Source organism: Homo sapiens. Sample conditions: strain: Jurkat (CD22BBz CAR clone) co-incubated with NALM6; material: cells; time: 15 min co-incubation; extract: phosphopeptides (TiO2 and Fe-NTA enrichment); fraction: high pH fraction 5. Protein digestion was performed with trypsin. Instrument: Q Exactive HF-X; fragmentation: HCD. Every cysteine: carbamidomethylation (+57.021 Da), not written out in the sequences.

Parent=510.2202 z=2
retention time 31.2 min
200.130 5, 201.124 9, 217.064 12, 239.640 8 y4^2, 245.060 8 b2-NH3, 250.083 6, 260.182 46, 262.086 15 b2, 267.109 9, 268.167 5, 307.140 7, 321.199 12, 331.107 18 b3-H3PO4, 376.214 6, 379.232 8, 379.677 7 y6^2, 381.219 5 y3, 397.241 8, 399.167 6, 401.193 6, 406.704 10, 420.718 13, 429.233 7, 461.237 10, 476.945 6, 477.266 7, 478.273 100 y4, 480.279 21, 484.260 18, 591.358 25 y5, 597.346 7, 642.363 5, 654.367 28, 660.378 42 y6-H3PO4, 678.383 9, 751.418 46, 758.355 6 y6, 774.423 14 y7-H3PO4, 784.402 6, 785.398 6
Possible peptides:
1. M(ox)NS(ph)LPAER(+6) - high, 99%
Modified residues: oxidation on M1, phosphorylation on S3 and a heavy SILAC label on R8
Calculated mass: 1018.4250 Da
Bond coverage: 4 of 7
Measured neutral mass: 1018.426 Da
Stretches of unproven order: M1-N2, A6-R8